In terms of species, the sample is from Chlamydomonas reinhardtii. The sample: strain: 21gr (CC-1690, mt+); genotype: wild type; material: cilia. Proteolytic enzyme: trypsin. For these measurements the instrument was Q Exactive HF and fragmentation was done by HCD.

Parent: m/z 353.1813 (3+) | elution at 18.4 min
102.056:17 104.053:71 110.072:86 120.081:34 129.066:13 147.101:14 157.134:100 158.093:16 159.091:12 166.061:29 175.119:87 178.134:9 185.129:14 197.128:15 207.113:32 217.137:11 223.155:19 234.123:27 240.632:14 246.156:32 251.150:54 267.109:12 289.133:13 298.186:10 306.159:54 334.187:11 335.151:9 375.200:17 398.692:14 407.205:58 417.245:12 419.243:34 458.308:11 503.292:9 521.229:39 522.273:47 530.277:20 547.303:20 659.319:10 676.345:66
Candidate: MLHEQLMR
Match probability: 99%
Lower-ranked matches: -
Molecular formula: C44H76N14O12S2; Monoisotopic mass: 1056.5209 Da; Matched intensity: 57%; Backbone bonds with an ion: 6 of 7; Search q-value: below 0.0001; Protein: Uncharacterized protein (CHLRE_02g095149v5, A0A2K3E1X6); Position in protein: 116-123; Organism: Chlamydomonas reinhardtii; Observed mass: 1056.522 Da; Order taken from the database: M1-L2
Matched peaks: 102.056 -> imm(E) | 104.053 -> imm(M) | 110.072 -> imm(H) | 158.093 -> y(1)-NH3 | 175.119 -> y(1) | 217.137 -> a(2) | 223.155 -> int(LH-CO) | 251.150 -> int(LH) | 267.109 -> int(HE) | 289.133 -> y(2)-NH3 | 306.159 -> y(2) | 398.692 -> y(6)-NH3^2 | 407.205 -> y(6)^2 | 419.243 -> y(3) | 530.277 -> y(4)-NH3 | 547.303 -> y(4) | 659.319 -> y(5)-NH3 | 676.345 -> y(5)